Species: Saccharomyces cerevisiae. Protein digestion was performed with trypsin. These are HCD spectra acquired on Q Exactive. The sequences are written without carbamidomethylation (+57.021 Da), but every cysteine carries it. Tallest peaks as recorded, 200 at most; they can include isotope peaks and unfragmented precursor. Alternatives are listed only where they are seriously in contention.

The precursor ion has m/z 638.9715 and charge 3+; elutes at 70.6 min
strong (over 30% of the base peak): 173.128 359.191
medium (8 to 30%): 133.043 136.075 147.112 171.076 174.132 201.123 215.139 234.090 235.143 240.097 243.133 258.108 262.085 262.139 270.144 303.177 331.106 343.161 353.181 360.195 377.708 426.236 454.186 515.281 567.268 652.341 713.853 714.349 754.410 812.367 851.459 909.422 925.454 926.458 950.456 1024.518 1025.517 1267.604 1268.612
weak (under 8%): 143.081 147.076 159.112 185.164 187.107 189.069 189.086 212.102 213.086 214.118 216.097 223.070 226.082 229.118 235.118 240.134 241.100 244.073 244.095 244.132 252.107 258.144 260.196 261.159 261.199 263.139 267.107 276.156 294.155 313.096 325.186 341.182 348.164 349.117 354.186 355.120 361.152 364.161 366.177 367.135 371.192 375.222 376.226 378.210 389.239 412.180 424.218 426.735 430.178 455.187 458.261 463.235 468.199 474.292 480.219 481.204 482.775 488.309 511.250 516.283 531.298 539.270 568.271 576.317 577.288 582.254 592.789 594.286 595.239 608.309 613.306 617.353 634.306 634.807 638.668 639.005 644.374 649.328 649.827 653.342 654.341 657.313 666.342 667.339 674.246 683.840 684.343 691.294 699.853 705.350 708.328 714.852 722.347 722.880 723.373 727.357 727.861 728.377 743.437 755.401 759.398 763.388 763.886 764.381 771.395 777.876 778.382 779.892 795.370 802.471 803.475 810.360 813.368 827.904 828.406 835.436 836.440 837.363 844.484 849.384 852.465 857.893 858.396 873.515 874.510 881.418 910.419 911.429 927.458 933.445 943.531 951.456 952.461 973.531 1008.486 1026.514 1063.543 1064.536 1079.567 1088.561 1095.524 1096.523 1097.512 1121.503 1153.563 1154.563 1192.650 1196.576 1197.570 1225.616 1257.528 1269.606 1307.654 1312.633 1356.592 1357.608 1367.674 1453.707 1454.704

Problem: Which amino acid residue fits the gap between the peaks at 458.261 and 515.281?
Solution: Between the peaks lies a gap of 57.020, matching glycine (G), for which the residue mass is 57.021.

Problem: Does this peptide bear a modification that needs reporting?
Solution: No, none.

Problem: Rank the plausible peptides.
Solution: SLCTSVNEVICHGVPDK (0.99)

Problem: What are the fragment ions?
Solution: 133.043 -> immonium C(cam), 147.112 -> y1, 173.128 -> a2, 174.132 -> a2 iso1, 201.123 -> b2, 258.144 -> y5++, 262.139 -> y2, 263.139 -> y2 iso1, 294.155 -> int HGV, 331.106 -> int CTS-H2O, 341.182 -> y3-H2O, 343.161 -> int VNE, 349.117 -> int CTS, 355.120 -> int CHG, 359.191 -> y3, 360.195 -> y3 iso1, 361.152 -> b3, 454.186 -> int CHGV, 455.187 -> int CHGV iso1, 458.261 -> y4, 463.235 -> y8++, 468.199 -> int ICHG, 515.281 -> y5, 516.283 -> y5 iso1, 577.288 -> y10++, 634.306 -> y11++, 634.807 -> y11++ iso1, 652.341 -> y6, 653.342 -> y6 iso1, 654.341 -> y6 iso2, 683.840 -> y12++, 684.343 -> y12++ iso1, 727.357 -> y13++, 727.861 -> y13++ iso1, 777.876 -> y14++, 778.382 -> y14++ iso1, 812.367 -> y7, 813.368 -> y7 iso1, 849.384 -> y15-NH3++, 857.893 -> y15++, 858.396 -> y15++ iso1, 925.454 -> y8, 926.458 -> y8 iso1, 927.458 -> y8 iso2, 1024.518 -> y9, 1025.517 -> y9 iso1, 1026.514 -> y9 iso2, 1153.563 -> y10, 1154.563 -> y10 iso1, 1267.604 -> y11, 1268.612 -> y11 iso1, 1269.606 -> y11 iso2, 1453.707 -> y13, 1454.704 -> y13 iso1